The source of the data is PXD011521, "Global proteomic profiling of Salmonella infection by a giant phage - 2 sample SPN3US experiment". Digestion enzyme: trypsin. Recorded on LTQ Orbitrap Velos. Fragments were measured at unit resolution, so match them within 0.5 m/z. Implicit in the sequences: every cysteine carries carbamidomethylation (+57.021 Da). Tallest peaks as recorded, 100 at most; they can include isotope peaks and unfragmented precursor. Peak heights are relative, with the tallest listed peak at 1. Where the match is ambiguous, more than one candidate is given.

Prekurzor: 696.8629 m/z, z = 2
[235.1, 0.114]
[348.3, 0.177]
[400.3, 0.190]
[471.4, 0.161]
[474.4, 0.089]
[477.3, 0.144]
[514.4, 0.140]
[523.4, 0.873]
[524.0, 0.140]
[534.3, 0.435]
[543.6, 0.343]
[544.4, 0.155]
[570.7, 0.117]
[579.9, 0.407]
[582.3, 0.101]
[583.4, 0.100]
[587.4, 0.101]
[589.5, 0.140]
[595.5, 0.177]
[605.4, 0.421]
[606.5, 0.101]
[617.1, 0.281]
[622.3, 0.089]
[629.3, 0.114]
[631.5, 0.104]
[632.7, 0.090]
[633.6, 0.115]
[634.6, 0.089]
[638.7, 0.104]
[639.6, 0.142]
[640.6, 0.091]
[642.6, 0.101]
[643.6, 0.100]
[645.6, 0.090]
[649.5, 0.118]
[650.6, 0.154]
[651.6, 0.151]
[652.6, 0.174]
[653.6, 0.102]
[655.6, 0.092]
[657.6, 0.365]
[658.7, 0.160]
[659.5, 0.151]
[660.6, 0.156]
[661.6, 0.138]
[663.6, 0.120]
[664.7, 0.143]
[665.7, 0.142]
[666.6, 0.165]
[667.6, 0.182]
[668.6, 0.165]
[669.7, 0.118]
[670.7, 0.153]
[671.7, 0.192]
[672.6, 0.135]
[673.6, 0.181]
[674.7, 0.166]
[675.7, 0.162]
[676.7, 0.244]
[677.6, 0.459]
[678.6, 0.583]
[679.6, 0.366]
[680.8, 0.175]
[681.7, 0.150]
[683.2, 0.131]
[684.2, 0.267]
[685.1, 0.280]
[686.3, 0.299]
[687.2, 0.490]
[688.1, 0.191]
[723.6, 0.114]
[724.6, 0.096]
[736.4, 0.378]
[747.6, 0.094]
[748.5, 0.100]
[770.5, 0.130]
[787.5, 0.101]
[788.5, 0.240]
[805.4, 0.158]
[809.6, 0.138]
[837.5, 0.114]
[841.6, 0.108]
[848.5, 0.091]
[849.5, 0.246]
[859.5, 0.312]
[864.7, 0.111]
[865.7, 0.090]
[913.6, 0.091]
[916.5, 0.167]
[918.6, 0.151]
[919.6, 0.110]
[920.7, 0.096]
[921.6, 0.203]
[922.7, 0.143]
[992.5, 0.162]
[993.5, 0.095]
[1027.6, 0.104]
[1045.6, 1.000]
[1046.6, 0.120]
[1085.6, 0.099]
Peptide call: SFLPVIMAGGTGSR
Certainty: very strong, 99%
Chemical formula: C61H101N17O18S
Monoisotopic mass: 1391.7231 Da
Mass error: -8.5 ppm
Intensity explained: 32%
Backbone bonds with an ion: 7 of 13
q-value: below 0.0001
Precursor neutral mass: 1391.711 Da
Order not fixed by the main ion series: S1-F2, P4-V5, G10-R14
Peak annotations:
235.1	b2
348.3	b3
477.3	y5
523.4	y11++
534.3	y6
544.4	b5
579.9	y12++
605.4	y7
606.5	y7 iso1
657.6	b6
658.7	b6 iso1
736.4	y8
770.5	b7-H2O
788.5	b7
849.5	y9
859.5	b8
916.5	b9
1027.6	y11-H2O
1045.6	y11
1046.6	y11 iso1